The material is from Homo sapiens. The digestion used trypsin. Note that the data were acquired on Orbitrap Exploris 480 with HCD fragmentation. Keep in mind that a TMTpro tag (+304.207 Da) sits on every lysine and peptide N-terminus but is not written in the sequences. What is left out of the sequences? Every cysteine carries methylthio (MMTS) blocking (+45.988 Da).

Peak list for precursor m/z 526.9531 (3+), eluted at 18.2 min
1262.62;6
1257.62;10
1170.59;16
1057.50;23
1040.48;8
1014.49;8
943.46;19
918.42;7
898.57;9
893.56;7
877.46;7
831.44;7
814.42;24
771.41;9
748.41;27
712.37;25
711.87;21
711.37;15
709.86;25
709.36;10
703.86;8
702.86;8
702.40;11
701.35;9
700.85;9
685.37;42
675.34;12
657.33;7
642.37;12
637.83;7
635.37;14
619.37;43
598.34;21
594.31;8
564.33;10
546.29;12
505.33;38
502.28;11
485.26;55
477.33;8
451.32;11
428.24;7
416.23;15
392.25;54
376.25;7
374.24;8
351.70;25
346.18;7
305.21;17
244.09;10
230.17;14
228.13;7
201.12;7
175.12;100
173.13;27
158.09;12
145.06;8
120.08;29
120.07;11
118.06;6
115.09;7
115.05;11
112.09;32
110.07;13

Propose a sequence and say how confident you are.
SLNEESLGNRR
ID confidence: 99%

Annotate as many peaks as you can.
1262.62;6 n/a
1257.62;10 n/a
1170.59;16 y10-NH3+
1057.50;23 y9-NH3+
1040.48;8 n/a
1014.49;8 n/a
943.46;19 y8-NH3+
918.42;7 n/a
898.57;9 n/a
893.56;7 n/a
877.46;7 b5+
831.44;7 y7+
814.42;24 y7-NH3+
771.41;9 n/a
748.41;27 b4+
712.37;25 n/a
711.87;21 n/a
711.37;15 n/a
709.86;25 n/a
709.36;10 n/a
703.86;8 n/a
702.86;8 n/a
702.40;11 y6+
701.35;9 n/a
700.85;9 n/a
685.37;42 y6-NH3+
675.34;12 n/a
657.33;7 n/a
642.37;12 n/a
637.83;7 n/a
635.37;14 n/a
619.37;43 b3+
598.34;21 y5-NH3+
594.31;8 y10++
564.33;10 n/a
546.29;12 n/a
505.33;38 b2+
502.28;11 y4+
485.26;55 y4-NH3+
477.33;8 a2+
451.32;11 n/a
428.24;7 y3-NH3+
416.23;15 y7++
392.25;54 b1+
376.25;7 n/a
374.24;8 n/a
351.70;25 y6++
346.18;7 n/a
305.21;17 whole tag
244.09;10 internal-NE
230.17;14 n/a
228.13;7 internal-LN
201.12;7 internal-SL
175.12;100 y1+
173.13;27 internal-SL-CO
158.09;12 y1-NH3+
145.06;8 n/a
120.08;29 n/a
120.07;11 n/a
118.06;6 n/a
115.09;7 n/a
115.05;11 n/a
112.09;32 Imm-R-NH3
110.07;13 n/a

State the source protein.
Eukaryotic translation initiation factor 4B (EIF4B, P23588), residues 155 to 165.

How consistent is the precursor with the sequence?
The expected m/z is 526.9555, making the error -4.5 ppm.